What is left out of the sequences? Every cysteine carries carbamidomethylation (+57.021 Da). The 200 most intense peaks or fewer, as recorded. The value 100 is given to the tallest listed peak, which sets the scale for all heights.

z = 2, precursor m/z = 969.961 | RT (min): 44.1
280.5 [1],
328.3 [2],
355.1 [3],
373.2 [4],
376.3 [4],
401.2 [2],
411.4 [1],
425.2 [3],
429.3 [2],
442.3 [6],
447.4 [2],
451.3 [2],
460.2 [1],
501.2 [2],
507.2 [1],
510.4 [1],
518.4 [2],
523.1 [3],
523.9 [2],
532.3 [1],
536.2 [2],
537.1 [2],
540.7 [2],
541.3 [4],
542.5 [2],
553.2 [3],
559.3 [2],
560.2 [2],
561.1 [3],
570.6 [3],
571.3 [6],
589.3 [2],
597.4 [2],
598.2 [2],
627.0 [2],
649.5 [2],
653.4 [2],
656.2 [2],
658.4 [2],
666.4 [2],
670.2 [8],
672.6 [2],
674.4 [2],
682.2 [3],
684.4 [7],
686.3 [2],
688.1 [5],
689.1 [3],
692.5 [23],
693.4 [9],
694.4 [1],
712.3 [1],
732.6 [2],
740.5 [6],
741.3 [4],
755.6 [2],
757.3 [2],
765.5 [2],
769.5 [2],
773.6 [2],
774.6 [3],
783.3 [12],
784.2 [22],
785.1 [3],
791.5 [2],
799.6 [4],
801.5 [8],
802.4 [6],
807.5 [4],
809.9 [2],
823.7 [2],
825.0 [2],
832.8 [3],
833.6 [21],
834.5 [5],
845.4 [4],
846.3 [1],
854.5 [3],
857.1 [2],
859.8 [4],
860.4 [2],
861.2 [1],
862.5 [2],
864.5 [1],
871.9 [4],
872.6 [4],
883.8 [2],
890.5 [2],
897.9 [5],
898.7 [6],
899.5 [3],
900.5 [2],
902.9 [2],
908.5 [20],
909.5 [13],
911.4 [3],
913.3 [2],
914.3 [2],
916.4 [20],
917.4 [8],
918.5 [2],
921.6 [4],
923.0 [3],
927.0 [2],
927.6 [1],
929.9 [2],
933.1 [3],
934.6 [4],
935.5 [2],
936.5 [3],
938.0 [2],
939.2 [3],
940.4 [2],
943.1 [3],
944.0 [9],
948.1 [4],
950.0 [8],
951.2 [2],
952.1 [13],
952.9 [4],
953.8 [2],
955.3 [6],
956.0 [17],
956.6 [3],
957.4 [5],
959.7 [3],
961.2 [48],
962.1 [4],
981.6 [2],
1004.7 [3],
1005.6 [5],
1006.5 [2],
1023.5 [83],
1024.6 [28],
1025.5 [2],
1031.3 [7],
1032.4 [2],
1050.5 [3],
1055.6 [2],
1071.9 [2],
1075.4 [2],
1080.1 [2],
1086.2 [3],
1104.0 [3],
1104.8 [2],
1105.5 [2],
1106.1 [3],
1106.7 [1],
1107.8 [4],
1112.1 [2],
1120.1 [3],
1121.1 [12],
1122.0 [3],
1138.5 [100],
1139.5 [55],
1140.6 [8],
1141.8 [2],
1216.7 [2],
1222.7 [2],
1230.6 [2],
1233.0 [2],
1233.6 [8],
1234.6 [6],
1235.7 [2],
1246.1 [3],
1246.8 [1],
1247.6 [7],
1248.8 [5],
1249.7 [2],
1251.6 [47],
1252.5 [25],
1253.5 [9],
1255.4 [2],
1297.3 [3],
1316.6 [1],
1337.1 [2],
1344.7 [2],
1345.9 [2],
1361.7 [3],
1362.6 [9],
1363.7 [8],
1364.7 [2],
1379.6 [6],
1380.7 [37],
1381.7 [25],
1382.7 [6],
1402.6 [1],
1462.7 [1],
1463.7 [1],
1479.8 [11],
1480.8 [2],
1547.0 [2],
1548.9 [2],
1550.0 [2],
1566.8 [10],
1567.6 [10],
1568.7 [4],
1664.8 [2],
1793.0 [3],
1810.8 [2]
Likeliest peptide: SGEVSVELN(deam)DTDSSAATKK
Assignment confidence: confident
Modifications: deamidation on N9; Elemental formula: C78H131N21O36; Intensity explained: 59%; Bond coverage: 11 of 18; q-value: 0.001; From protein: Outer surface protein A (ospA, P0CL66); Location: 194-212; Stretches of unproven order: S1-E3, S13-A16, T17-K19
Peak assignments: 376.3 -> y3, 692.5 -> y7, 807.5 -> y8, 908.5 -> y9, 1023.5 -> y10, 1138.5 -> y11, 1251.6 -> y12, 1380.7 -> y13, 1479.8 -> y14, 1566.8 -> y15, 784.2 -> y15 2+, 833.6 -> y16 2+, 373.2 -> b4, 801.5 -> b8, 916.4 -> b9, 1247.6 -> b12, 429.3 -> y4-H2O, 674.4 -> y7-H2O, 1005.6 -> y10-H2O, 1233.6 -> y12-H2O, 1362.6 -> y13-H2O, 355.1 -> b4-H2O, 442.3 -> b5-H2O, 541.3 -> b6-H2O, 783.3 -> b8-H2O, 961.2 -> precursor-H2O 2+, 693.4 -> y7 M+1, 909.5 -> y9 M+1, 917.4 -> b9 M+1, 1024.6 -> y10 M+1, 1139.5 -> y11 M+1, 1248.8 -> b12 M+1, 1252.5 -> y12 M+1, 1381.7 -> y13 M+1, 1480.8 -> y14 M+1, 1567.6 -> y15 M+1

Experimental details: Origin (species): Borreliella burgdorferi. The sample: run type: fraction series; strain: B31-5A4; material: cell lysate; medium: BSK-II medium; extract: glycerol gradient 10-40% fraction; fraction: fraction 2. Cleaved with trypsin. Spectra were acquired by CID fragmentation; the instrument was LTQ Orbitrap Velos. Fragment m/z values are accurate only to about 0.5.